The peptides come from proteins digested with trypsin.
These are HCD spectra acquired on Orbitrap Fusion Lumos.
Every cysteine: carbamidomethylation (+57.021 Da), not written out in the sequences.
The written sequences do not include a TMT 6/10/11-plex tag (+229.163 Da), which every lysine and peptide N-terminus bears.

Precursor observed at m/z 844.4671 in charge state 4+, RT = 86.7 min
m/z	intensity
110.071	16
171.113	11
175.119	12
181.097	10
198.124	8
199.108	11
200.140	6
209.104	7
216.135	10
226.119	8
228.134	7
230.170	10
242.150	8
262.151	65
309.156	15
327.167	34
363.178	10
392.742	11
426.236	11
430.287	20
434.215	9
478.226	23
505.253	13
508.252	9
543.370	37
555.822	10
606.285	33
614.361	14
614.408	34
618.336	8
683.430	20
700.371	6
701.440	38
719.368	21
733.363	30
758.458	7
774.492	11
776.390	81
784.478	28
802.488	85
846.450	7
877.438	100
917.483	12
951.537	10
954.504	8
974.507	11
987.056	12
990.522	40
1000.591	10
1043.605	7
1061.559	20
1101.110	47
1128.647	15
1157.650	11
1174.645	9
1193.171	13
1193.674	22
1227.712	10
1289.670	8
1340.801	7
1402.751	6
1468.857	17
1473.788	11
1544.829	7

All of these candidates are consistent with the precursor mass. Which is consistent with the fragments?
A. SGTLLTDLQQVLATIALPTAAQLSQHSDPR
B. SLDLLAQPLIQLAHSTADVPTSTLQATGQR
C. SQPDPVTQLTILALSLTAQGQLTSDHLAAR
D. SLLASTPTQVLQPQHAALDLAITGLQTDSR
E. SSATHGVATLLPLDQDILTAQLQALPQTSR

Selected: D, SLLASTPTQVLQPQHAALDLAITGLQTDSR. Number of matched b and y ions: 4 for A, 2 for B, 5 for C, 30 for D and 2 for E.

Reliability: 0.99
Fragment assignments: 110.071 H immonium | 171.113 int GL | 175.119 y1+ | 181.097 int TP-H2O | 198.124 int QP-CO | 199.108 int TP | 200.140 int QV-CO | 209.104 int HA | 226.119 int QP | 228.134 int QV | 230.170 whole tag | 242.150 int LQ | 262.151 y2+ | 309.156 int PTQ-H2O | 327.167 int PTQ | 363.178 int PQH | 426.236 int PTQV | 430.287 b2+ | 434.215 int PQHA | 478.226 y4+ | 505.253 int PQHAA | 543.370 b3+ | 606.285 y5+ | 614.408 b4+ | 618.336 int PQHAAL | 683.430 b5-H2O+ | 701.440 b5+ | 719.368 y6+ | 774.492 a6+ | 776.390 y7+ | 784.478 b6-H2O+ | 802.488 b6+ | 877.438 y8+ | 951.537 b16++ | 987.056 b17++ | 990.522 y9+ | 1000.591 b8+ | 1043.605 b18++ | 1061.559 y10+ | 1101.110 b19++ | 1128.647 b9+ | 1157.650 b20++ | 1174.645 y11+ | 1193.171 b21++ | 1193.674 b21++ M+1 | 1227.712 b10+ | 1289.670 y12+ | 1340.801 b11+ | 1402.751 y13+ | 1468.857 b12+ | 1473.788 y14+ | 1544.829 y15+